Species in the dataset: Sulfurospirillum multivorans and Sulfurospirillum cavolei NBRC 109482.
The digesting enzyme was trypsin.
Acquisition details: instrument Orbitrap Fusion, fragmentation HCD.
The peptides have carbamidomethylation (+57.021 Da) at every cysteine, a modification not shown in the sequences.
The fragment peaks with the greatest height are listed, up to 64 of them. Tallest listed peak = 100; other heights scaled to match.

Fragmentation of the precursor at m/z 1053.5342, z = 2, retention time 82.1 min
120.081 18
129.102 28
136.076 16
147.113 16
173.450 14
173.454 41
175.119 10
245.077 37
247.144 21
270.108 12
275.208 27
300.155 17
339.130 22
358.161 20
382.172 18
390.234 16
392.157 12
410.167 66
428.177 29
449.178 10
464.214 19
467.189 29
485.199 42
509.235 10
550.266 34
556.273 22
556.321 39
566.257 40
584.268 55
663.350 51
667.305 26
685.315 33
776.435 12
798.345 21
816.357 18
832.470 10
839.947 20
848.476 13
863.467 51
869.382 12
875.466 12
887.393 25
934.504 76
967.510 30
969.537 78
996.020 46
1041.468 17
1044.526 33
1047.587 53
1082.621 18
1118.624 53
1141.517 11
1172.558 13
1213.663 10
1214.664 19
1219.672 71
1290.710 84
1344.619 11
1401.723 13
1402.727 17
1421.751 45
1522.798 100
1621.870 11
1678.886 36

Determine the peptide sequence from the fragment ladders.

The uncharged mass of the precursor at m/z 1053.5342 (2+) is 2105.054 Da.

y series | from C-terminus | start H2O + H+ (19.018):
y1 147.113: +128.095 = K
y2 275.208: +128.095 = K
y3 390.234: +115.026 = D
y4 550.266: +160.032 = C(+57.02)
y5 663.350: +113.084 = L/I
y6 776.435: +113.085 = L/I
y7 863.467: +87.032 = S
y8 934.504: +71.037 = A
y9 1047.587: +113.083 = L/I
y10 1118.624: +71.037 = A
y11 1219.672: +101.048 = T
y12 1290.710: +71.038 = A
y13 1421.751: +131.041 = M
y14 1522.798: +101.047 = T
y15 1621.870: +99.072 = V
y16 1678.886: +57.016 = G
MH+ exceeds the last y ion by 427.18, corresponding to an unresolved gap

With a proton (1.007) as the starting point, the b ladder from the N-terminus reads:
b? 270.108: +269.101 = an unresolved gap
b? 428.177: +158.069 = maybe A + S, or G + T; order not shown
b? 485.199: +57.022 = G
b? 584.268: +99.069 = V
b? 685.315: +101.047 = T
b? 816.357: +131.042 = M
b? 887.393: +71.036 = A
b? 1172.558: +285.165 = maybe V + W; order not shown

The steps fix [269.101][158.069]GVTMATALASLLCDKK, where a mass stands for residues that they leave open. I and L are not distinguished.

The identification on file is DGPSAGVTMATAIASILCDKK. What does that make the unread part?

The gap of 269.101 is DGP, calculated 269.101.
The gap of 158.069 is SA, calculated 158.069.
Calculated mass 2105.050 Da; observed 2105.054 Da.

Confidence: 99%
Matched peaks: 129.102: y1-H2O, 147.113: y1, 270.108: b3, 275.208: y2, 339.130: b4-H2O, 390.234: y3, 410.167: b5-H2O, 428.177: b5, 467.189: b6-H2O, 485.199: b6, 550.266: y4, 556.273: a7, 566.257: b7-H2O, 584.268: b7, 663.350: y5, 667.305: b8-H2O, 685.315: b8, 776.435: y6, 798.345: b9-H2O, 816.357: b9, 839.947: y16++, 863.467: y7, 869.382: b10-H2O, 875.466: y17++, 887.393: b10, 934.504: y8, 967.510: y19++, 996.020: y20++, 1041.468: b12-H2O, 1044.526: parent-H2O++, 1047.587: y9, 1118.624: y10, 1172.558: b13, 1219.672: y11, 1290.710: y12, 1421.751: y13, 1522.798: y14, 1621.870: y15, 1678.886: y16